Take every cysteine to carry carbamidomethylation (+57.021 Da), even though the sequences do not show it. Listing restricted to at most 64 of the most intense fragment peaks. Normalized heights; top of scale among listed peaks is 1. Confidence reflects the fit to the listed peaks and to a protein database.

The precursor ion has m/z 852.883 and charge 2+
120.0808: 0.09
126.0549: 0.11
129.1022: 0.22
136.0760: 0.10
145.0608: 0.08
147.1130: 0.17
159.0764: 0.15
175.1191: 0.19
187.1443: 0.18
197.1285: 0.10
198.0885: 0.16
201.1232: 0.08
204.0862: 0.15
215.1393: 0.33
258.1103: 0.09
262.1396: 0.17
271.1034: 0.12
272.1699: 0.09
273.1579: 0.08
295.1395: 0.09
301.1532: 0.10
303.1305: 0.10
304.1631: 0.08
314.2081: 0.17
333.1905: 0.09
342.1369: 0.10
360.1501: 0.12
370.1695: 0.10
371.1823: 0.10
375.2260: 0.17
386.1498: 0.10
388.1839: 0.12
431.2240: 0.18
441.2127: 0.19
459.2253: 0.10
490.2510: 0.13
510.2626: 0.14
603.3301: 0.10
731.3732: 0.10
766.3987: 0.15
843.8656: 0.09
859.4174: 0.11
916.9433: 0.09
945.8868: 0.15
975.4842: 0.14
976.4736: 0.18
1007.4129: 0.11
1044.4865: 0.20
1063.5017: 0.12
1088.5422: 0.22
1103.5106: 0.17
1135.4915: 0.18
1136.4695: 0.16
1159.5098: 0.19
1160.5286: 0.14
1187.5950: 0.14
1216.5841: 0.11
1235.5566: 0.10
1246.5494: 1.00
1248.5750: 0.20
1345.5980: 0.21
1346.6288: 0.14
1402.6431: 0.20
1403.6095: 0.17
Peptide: ASGSGVSDYDYLDLDK
Reliability: 99%
Modified residues: none | Molecular formula: C73H109N17O30 | Matched intensity: 44% | Bonds covered: 12 of 15 | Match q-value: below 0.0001 | Measured neutral mass: 1703.751 Da | Residues whose order the peaks leave open: A1-S2, G3-S4, Y9-D10
Fragment annotation: {"1246.5494": "y10", "129.1022": "y1-H2O", "1345.5980": "y11", "1044.4865": "y8", "1402.6431": "y12", "441.2127": "b6-H2O", "1159.5098": "y9", "431.2240": "a6", "262.1396": "y2", "375.2260": "y3", "147.1130": "y1", "198.0885": "b3-H2O", "766.3987": "y6", "159.0764": "b2", "490.2510": "y4", "360.1501": "b5", "303.1305": "b4", "459.2253": "b6", "136.0760": "imm(Y)", "603.3301": "y5", "301.1532": "int. GSGV", "342.1369": "b5-H2O", "843.8656": "parent-H2O(2+)"}

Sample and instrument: Sample organism: Mus musculus. Recorded for this sample: material: brain tryptic digest; dose: 100 ng peptide injected. The peptides come from proteins digested with trypsin. Mass spectrometer Q Exactive, fragmentation HCD.